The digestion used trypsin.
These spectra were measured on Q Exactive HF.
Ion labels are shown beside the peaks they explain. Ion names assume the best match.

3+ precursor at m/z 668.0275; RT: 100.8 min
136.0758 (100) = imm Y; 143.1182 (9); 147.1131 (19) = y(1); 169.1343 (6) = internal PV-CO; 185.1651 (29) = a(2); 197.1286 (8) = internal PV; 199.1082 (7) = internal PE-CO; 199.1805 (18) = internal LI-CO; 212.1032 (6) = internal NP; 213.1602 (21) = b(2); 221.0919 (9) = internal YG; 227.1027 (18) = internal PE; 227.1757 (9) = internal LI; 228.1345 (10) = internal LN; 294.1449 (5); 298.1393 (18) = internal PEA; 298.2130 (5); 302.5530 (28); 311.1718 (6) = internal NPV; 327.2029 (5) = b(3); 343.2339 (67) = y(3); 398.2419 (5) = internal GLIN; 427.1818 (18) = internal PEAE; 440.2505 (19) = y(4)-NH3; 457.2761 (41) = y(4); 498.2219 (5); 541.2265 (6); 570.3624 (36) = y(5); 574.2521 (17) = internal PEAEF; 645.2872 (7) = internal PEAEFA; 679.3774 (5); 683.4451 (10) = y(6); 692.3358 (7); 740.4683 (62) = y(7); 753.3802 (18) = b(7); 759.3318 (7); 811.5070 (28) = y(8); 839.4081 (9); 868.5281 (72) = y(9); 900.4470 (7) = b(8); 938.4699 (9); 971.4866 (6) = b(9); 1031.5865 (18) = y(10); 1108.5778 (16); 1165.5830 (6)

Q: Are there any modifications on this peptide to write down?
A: Nope.

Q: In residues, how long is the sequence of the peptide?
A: Its length is 19 residues.

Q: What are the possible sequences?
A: {"VLNPEAEFAYGAGLINPVK": "confident, 99%"}

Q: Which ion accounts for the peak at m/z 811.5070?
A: Peak m/z 811.5070 -> y(8): the last 8 residues (AGLINPVK), charge 1+.

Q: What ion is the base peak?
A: The signal at m/z 136.0758 is annotated imm Y: the immonium ion of tyrosine.